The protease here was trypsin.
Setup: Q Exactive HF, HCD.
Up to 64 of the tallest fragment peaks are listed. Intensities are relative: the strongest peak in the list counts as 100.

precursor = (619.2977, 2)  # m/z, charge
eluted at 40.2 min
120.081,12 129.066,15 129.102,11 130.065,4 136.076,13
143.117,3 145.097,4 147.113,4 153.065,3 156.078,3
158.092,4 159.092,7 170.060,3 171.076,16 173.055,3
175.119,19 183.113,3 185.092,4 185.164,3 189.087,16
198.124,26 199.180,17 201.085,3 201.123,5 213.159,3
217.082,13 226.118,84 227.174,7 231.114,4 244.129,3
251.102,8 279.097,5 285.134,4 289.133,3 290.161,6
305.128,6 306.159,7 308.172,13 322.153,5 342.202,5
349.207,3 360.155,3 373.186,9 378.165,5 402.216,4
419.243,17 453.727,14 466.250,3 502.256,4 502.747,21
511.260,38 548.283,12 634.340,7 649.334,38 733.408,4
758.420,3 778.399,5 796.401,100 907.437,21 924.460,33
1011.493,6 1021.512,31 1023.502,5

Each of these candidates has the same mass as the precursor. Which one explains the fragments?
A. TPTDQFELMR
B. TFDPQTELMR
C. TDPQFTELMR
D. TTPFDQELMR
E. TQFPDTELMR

(C)

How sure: near certain, 99%
Assignments:
- imm F, 120.081
- y1-NH3, 158.092
- y1, 175.119
- a2, 189.087
- int PQ-CO, 198.124
- b2, 217.082
- int PQ, 226.118
- y2-NH3, 289.133
- y2, 306.159
- int FTE-H2O, 360.155
- int PQF, 373.186
- int FTE, 378.165
- y3-NH3, 402.216
- y3, 419.243
- y7-H2O(2+), 453.727
- y8-H2O(2+), 502.256
- y8-NH3(2+), 502.747
- y8(2+), 511.260
- y4, 548.283
- y5, 649.334
- y6, 796.401
- y7-NH3, 907.437
- y7, 924.460
- y8, 1021.512